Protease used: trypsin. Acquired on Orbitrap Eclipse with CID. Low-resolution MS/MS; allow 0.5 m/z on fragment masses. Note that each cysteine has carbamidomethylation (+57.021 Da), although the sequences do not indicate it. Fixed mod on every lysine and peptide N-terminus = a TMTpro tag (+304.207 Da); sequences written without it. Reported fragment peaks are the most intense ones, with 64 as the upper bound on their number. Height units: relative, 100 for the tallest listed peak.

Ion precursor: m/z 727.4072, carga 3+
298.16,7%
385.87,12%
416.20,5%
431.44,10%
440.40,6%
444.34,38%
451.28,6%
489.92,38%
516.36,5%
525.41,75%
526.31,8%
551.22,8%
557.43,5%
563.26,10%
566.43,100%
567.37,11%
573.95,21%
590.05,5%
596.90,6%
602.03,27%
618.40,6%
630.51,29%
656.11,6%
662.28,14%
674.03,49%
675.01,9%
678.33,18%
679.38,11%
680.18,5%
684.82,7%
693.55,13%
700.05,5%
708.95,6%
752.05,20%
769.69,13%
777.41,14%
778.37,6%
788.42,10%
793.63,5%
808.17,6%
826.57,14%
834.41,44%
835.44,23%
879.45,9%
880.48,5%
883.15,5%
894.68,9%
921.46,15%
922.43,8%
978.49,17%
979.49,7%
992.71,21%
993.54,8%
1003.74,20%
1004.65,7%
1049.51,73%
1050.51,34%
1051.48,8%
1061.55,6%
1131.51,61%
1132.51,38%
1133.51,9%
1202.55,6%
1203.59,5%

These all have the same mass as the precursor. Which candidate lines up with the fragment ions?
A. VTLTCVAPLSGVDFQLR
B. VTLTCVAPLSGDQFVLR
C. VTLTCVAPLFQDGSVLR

Answer: A (VTLTCVAPLSGVDFQLR). Matched fragment ions of the b and y series: 14 for A, 12 for B and 9 for C.

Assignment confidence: 0.99
Matched peaks: 566.43 (y10 2+); 525.41 (b7 2+); 1049.51 (b7); 1131.51 (y10); 674.03 (b10 2+); 834.41 (y7); 1132.51 (y10 isotope); 489.92 (b6 2+); 1050.51 (b7 isotope); 630.51 (b9 2+); 602.03 (y11 2+); 835.44 (y7 isotope); 573.95 (b8 2+); 752.05 (b12 2+); 1003.74 (b16 2+); 678.33 (y5); 978.49 (b6); 921.46 (y8); 777.41 (y6); 693.55 (b11-H2O 2+); 563.26 (y4); 879.45 (b5); 922.43 (y8 isotope); 979.49 (b6 isotope); 1202.55 (y11); 618.40 (b3); 778.37 (y6 isotope); 1203.59 (y11 isotope); 416.20 (y3); 883.15 (b14 2+); 557.43 (y10-H2O 2+); 880.48 (b5 isotope)